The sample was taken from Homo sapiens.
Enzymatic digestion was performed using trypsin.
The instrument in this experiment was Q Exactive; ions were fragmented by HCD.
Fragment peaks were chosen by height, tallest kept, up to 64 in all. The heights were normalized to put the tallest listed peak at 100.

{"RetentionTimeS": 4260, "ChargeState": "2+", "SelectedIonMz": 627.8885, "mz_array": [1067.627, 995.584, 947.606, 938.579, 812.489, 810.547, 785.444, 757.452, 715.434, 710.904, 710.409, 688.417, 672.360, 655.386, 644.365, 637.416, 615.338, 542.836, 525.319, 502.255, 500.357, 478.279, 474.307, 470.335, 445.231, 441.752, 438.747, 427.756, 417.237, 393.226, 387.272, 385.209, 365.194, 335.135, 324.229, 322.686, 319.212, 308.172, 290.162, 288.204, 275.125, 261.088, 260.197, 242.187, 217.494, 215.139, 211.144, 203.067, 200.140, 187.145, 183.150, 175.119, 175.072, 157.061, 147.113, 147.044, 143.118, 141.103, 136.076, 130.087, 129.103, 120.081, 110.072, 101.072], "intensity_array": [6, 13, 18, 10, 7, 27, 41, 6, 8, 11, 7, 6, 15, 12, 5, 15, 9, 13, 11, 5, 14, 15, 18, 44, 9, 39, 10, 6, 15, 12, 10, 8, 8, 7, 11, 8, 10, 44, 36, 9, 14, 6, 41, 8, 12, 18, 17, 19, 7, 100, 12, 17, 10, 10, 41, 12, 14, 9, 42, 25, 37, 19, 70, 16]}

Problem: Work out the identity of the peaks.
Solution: 147.113 -> y1 | 260.197 -> y2 | 470.335 -> y4 | 810.547 -> y8 | 947.606 -> y9 | 474.307 -> y9^2 | 542.836 -> y10^2 | 308.172 -> b3 | 445.231 -> b4 | 502.255 -> b5 | 672.360 -> b7 | 785.444 -> b8 | 393.226 -> b8^2 | 441.752 -> b9^2 | 995.584 -> b10 | 129.103 -> y1-18 | 130.087 -> y1-17 | 242.187 -> y2-18 | 290.162 -> b3-18 | 143.118 -> a2 | 417.237 -> a4 | 644.365 -> a7 | 757.452 -> a8 | 183.150 -> LP-28 internal | 211.144 -> LP internal | 275.125 -> HH internal | 324.229 -> LLP internal | 365.194 -> HGGL internal | 110.072 -> imm H

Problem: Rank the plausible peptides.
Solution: GIHHGGLLPILK [0.99]